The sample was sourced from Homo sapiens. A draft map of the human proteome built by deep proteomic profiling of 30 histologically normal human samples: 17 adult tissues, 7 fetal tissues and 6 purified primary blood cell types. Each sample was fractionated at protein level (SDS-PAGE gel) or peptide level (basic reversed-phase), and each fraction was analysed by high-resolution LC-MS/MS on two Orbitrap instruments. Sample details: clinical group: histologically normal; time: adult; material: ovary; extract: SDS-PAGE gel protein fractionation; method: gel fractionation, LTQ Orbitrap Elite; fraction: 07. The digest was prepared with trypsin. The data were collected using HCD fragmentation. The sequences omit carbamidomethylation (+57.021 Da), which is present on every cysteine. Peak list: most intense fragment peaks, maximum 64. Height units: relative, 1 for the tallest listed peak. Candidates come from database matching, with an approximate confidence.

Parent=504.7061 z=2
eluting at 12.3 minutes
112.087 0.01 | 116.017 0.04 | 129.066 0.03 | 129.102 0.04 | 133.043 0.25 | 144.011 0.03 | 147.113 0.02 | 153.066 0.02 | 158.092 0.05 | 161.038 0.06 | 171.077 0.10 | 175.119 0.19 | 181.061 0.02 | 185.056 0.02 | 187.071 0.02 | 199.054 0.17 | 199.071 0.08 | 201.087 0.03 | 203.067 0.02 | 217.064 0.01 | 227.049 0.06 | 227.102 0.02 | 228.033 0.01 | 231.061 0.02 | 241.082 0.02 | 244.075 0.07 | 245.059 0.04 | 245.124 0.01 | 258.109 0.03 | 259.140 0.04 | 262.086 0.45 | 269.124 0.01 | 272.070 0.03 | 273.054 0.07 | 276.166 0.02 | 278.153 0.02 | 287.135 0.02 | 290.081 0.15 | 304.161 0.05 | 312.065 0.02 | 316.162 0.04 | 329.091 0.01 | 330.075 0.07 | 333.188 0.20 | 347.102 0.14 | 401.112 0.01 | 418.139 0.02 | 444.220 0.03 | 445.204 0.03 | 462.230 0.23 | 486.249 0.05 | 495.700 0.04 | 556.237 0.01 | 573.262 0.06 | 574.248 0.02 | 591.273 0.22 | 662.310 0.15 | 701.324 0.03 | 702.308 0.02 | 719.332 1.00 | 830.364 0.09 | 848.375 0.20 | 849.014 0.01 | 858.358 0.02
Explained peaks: 175.119 -> y1, 276.166 -> y2, 333.188 -> y3, 462.230 -> y4, 591.273 -> y5, 662.310 -> y6, 719.332 -> y7, 848.375 -> y8, 290.081 -> b2, 347.102 -> b3, 418.139 -> b4, 158.092 -> y1-NH3, 259.140 -> y2-NH3, 316.162 -> y3-NH3, 444.220 -> y4-H2O, 445.204 -> y4-NH3, 573.262 -> y5-H2O, 574.248 -> y5-NH3, 287.135 -> y5-H2O++, 701.324 -> y7-H2O, 702.308 -> y7-NH3, 830.364 -> y8-H2O, 272.070 -> b2-H2O, 329.091 -> b3-H2O, 133.043 -> a1, 262.086 -> a2, 495.700 -> parent-H2O++, 129.066 -> GA internal, 187.071 -> EG internal, 201.087 -> AE internal, 258.109 -> EGA internal, 112.087 -> R-NH3 immonium
Peptide call: CEGAEEGTR
Estimated confidence: high
Mods: only the fixed ones
Calculated monoisotopic mass: 1007.3978 Da
Precursor error: -0.2 ppm
Matched intensity: 76%
Observed mass: 1007.398 Da
Stretches of unproven order: none